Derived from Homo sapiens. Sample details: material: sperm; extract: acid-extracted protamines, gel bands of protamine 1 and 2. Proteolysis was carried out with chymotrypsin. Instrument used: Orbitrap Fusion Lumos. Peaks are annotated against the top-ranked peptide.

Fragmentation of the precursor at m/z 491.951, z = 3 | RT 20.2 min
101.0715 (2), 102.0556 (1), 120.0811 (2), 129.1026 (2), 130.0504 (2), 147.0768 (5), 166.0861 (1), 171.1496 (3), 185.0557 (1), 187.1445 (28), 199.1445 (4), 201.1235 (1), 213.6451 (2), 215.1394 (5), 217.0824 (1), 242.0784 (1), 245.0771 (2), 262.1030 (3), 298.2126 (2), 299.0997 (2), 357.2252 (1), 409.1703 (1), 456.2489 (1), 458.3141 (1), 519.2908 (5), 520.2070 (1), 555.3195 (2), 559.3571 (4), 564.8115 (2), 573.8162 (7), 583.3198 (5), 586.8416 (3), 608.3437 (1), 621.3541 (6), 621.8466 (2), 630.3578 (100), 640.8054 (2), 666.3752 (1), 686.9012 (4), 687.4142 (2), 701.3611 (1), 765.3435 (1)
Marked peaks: 101.0715 Imm-Q; 102.0556 Imm-E; 187.1445 a2; 201.1235 IS internal; 215.1394 b2; 458.3141 y4; 559.3571 y5; 586.8416 y10^2+; 621.3541 y11-18^2+; 621.8466 y11-17^2+; 630.3578 y11^2+; 686.9012 y12^2+; 687.4142 y6
Best candidate: TISSREIQTAVRL, confident
Modifications: none | Formula: C62H112N20O21 | Calculated mass: 1472.8311 Da | Share of listed intensity explained: 71% | Measured neutral mass: 1472.831 Da | Specificity: one end was not made by the enzyme | Order taken from the database: S4-I7, A10-L13